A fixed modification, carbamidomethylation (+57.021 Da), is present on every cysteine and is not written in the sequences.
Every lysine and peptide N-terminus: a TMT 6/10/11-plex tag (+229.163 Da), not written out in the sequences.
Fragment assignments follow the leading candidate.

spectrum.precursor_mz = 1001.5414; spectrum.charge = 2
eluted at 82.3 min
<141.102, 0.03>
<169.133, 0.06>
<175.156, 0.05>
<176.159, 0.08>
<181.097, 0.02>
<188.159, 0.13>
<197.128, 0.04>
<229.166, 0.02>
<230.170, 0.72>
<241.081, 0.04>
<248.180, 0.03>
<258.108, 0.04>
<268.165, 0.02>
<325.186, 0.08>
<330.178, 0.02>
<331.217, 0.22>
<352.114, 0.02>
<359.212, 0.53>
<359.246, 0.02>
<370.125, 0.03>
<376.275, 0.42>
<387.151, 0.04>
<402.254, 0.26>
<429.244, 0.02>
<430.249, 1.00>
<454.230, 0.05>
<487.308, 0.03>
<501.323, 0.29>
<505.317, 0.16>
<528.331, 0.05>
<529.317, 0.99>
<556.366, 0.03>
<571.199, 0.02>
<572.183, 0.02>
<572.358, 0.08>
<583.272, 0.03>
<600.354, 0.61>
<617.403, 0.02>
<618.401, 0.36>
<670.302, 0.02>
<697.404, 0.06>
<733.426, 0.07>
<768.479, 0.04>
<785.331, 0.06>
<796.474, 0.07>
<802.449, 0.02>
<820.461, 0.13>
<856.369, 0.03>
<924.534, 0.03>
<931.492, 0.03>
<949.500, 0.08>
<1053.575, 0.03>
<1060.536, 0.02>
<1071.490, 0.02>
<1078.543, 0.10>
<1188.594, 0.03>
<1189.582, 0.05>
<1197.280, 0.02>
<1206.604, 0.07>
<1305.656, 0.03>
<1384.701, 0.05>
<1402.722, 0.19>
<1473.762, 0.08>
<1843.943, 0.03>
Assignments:
m/z 376.275: y1 +K
m/z 505.317: y2 +E
m/z 618.401: y3 +L
m/z 733.426: y4 +D
m/z 820.461: y5 +S
m/z 949.500: y6 +E
m/z 1078.543: y7 +E
m/z 1206.604: y8 +Q
m/z 1402.722: y10 +PV
m/z 1473.762: y11 +A
m/z 359.212: b1 +E
m/z 430.249: b2 +A
m/z 529.317: b3 +V
m/z 600.354: b4 +A
m/z 697.404: b5 +P
m/z 796.474: b6 +V
m/z 924.534: b7 +Q
m/z 1053.575: b8 +E
m/z 359.246: y1-NH3
m/z 487.308: y2-H2O
m/z 802.449: y5-H2O
m/z 931.492: y6-H2O
m/z 1060.536: y7-H2O
m/z 1188.594: y8-H2O
m/z 1189.582: y8-NH3
m/z 331.217: a1
m/z 402.254: a2
m/z 501.323: a3
m/z 572.358: a4
m/z 768.479: a6
m/z 169.133: internal PV-CO
m/z 197.128: internal PV
m/z 258.108: internal QE
m/z 268.165: internal VAP
m/z 325.186: internal PVQ
m/z 387.151: internal QEE
m/z 454.230: internal PVQE
m/z 583.272: internal PVQEE
m/z 670.302: internal PVQEES
m/z 230.170: tag ion
What it could be: {"EAVAPVQEESDLEK": "99%"}
Elemental formula: C81[13C]8H146N18[15N]2O31; Error: +0.5 ppm; Backbone bonds with an ion: 13 of 13; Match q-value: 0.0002; From protein: Cytoplasmic dynein 1 intermediate chain 2 (DYNC1I2, Q13409); Order taken from the database: none

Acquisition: The material is from Homo sapiens. Sample details: strain: KKU-213; material: biliary tract cancer cells; extract: whole proteome. The peptides result from digestion with trypsin. The experiment used Q Exactive as its mass spectrometer.